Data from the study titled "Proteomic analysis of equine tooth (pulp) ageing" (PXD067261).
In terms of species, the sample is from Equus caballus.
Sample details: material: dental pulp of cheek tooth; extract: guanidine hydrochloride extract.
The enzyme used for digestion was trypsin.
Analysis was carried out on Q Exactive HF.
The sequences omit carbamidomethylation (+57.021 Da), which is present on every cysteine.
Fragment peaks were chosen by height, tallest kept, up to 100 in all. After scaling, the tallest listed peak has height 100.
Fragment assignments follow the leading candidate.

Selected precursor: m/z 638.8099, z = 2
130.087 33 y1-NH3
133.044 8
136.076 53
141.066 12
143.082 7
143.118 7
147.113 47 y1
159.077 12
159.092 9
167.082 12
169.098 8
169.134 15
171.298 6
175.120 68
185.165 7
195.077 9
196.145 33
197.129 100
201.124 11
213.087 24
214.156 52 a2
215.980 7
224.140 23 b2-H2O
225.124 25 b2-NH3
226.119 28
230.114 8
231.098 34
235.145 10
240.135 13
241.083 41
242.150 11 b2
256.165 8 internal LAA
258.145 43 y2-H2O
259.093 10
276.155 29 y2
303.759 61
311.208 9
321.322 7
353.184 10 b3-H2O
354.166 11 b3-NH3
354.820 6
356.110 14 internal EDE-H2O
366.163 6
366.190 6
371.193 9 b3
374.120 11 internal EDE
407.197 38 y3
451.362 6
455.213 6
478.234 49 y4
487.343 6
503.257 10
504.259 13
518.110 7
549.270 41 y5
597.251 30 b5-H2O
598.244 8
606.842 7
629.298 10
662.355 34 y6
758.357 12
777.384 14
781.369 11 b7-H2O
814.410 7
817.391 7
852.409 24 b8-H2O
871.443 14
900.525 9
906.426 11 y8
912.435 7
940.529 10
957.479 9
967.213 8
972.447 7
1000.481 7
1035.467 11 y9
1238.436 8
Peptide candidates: {"QLEDELAAMQ[+0.9840]K": 0.98}
Modified residues: deamidation on Q10; Error: +2.8 ppm; Backbone bonds with an ion: 8 of 10; Protein's organism: Equus caballus; Measured neutral mass: 1275.605 Da